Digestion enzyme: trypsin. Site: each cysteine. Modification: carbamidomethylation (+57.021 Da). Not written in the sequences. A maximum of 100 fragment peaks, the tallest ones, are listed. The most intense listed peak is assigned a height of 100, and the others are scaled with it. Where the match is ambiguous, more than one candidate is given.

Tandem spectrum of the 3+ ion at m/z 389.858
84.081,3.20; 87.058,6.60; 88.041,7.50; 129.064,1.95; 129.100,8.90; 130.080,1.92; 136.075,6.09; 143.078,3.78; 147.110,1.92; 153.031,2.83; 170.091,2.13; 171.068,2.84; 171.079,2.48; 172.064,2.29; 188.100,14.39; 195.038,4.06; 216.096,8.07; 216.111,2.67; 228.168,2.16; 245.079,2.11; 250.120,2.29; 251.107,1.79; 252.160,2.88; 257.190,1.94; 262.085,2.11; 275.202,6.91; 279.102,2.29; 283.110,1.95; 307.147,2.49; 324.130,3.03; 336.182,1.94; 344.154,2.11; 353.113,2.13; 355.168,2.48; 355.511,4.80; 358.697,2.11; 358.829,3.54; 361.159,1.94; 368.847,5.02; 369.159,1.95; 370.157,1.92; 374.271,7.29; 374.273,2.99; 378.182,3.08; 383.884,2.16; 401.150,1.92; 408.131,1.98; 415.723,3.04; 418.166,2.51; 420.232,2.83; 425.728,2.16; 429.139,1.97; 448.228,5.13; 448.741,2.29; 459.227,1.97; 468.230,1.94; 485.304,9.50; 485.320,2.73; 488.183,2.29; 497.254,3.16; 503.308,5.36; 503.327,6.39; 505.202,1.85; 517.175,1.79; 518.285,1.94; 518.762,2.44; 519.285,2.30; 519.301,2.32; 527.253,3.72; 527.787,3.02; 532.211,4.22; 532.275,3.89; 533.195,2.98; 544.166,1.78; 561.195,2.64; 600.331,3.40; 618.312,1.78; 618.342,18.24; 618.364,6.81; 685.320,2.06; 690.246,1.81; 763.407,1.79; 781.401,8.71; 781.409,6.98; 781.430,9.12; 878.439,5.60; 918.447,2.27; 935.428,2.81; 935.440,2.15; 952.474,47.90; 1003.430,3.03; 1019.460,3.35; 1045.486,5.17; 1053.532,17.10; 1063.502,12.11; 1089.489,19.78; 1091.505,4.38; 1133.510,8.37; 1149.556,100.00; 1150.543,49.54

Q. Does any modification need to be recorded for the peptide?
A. No modification to report.

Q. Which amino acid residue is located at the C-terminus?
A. K = lysine.

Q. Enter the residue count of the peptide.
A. The peptide has 10 residues.

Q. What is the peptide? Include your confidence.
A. NTGNYDEVKK (almost certain, 99%)

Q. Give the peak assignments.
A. {"84.081": "imm(K-NH3)", "129.100": "y1-H2O+", "136.075": "imm(Y)", "147.110": "y1+", "188.100": "a2+", "216.096": "b2+", "252.160": "y4++", "369.159": "b4-H2O+", "374.273": "y3+", "448.228": "y7++", "468.230": "y8-NH3++", "485.304": "y4-H2O+", "503.327": "y4+", "532.211": "b5-H2O+", "533.195": "b5-NH3+", "600.331": "y5-H2O+", "618.342": "y5+", "763.407": "y6-H2O+", "781.409": "y6+", "878.439": "y7-NH3+", "935.440": "y8-NH3+", "952.474": "y8+", "1003.430": "b9-H2O+", "1053.532": "y9+"}

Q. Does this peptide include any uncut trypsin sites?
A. Missed sites: 1, after K9.